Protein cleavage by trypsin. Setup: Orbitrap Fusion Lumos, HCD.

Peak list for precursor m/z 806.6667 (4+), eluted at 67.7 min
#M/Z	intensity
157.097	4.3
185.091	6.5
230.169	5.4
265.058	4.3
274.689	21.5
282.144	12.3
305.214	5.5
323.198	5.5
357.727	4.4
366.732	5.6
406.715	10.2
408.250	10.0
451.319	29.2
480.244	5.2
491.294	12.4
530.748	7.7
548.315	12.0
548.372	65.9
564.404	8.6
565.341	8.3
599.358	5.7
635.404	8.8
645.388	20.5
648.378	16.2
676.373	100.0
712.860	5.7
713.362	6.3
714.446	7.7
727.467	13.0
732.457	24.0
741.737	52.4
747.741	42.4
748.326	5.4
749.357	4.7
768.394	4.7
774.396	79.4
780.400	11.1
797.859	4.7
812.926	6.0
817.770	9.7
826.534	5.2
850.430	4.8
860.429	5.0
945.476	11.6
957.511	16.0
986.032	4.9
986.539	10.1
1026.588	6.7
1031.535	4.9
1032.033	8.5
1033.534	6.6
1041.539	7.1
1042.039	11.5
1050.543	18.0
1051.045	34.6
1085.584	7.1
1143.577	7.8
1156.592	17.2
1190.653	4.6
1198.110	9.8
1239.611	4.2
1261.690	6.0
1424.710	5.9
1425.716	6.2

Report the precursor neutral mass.
3222.638 Da [(m/z − 1.00728) × 4].

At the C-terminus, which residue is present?
K, lysine.

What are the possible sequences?
(+304.21)-WGQPPSPTPVPRPPDADPNT(+79.97)PSPK(+304.21), 95%

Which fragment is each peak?
* 157.10 = internal-PS-CO
* 185.09 = internal-PS
* 274.69 = y2++
* 282.14 = internal-PPS
* 305.21 = whole tag
* 357.73 = y4-H2O++
* 366.73 = y4++
* 408.25 = y5-H3PO4++
* 451.32 = y1
* 480.24 = internal-PPSPT
* 491.29 = b1
* 548.32 = b2
* 548.37 = y2
* 635.40 = y3
* 648.38 = a3
* 676.37 = b3
* 714.45 = y4-H2O
* 732.46 = y4
* 957.51 = b6
* 986.03 = y16-H3PO4++
* 986.54 = y16-H3PO4++ isotope
* 1026.59 = y7-H3PO4
* 1041.54 = b17-H2O++
* 1042.04 = b17-NH3++
* 1050.54 = b17++
* 1051.05 = b17++ isotope

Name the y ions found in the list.
y1, y2, y3 and y4.